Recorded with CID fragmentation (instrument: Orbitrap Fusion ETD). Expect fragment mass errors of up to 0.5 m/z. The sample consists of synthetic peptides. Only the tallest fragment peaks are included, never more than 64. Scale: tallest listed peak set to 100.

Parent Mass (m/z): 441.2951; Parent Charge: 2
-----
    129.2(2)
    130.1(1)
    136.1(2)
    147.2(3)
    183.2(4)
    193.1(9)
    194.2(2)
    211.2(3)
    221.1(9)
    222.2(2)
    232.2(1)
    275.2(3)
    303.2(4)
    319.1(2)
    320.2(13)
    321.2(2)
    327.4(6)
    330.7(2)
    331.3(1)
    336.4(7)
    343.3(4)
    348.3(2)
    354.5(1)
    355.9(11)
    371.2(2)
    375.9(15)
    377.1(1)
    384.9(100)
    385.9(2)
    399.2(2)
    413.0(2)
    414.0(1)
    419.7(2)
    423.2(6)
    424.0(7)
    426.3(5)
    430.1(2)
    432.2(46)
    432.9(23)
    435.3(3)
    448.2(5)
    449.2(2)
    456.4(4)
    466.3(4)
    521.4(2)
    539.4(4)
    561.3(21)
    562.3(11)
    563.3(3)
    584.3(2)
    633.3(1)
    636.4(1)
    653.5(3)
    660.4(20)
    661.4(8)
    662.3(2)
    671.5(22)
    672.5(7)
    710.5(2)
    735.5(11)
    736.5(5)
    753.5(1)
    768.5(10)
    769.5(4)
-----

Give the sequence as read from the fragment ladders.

The neutral mass of the precursor (m/z 441.2951, 2+) is 880.576 Da.

With water plus a proton (19.018) as the starting point, the y ladder from the C-terminus reads:
y1 147.2: +128.2 = K/Q
y3 343.3: +196.1 = a gap that may be P + V (this step gives no order)
y4 456.4: +113.1 = L/I
y5 584.3: +127.9 = K/Q
y6 671.5: +87.2 = S
y7 768.5: +97.0 = P
End of the y ladder to MH+: 113.1 = L/I

The b ladder begins at 1.007 (a proton) and is read from the N-terminus:
b2 211.2: +210.2 = a gap that may be L/I + P (this step gives no order)
b4 426.3: +215.1 = a gap that may be K/Q + S, or N + T (this step gives no order)
b5 539.4: +113.1 = L/I
b7 735.5: +196.1 = a gap that may be P + V (this step gives no order)
From the last b ion to the whole peptide (MH+, less water): 128.1 = K/Q

Putting the steps together: LPS(K/Q)L[196.1](K/Q). This is not a full sequence. Leu and Ile weigh the same, so both are written L.

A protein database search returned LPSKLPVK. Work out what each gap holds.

196.1: PV, 196.121 by calculation
Total: 880.575 Da calculated, 880.576 Da from the precursor.

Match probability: 99%
Assigned peaks:
  147.2 y1
  183.2 a2
  193.1 b2-H2O
  211.2 b2
  336.4 y6++
  343.3 y3
  375.9 y7-H2O++
  384.9 y7++
  426.3 b4
  432.2 precursor-H2O++
  456.4 y4
  539.4 b5
  584.3 y5
  653.5 y6-H2O
  671.5 y6
  672.5 y6 isotope
  735.5 b7
  736.5 b7 isotope
  768.5 y7
  769.5 y7 isotope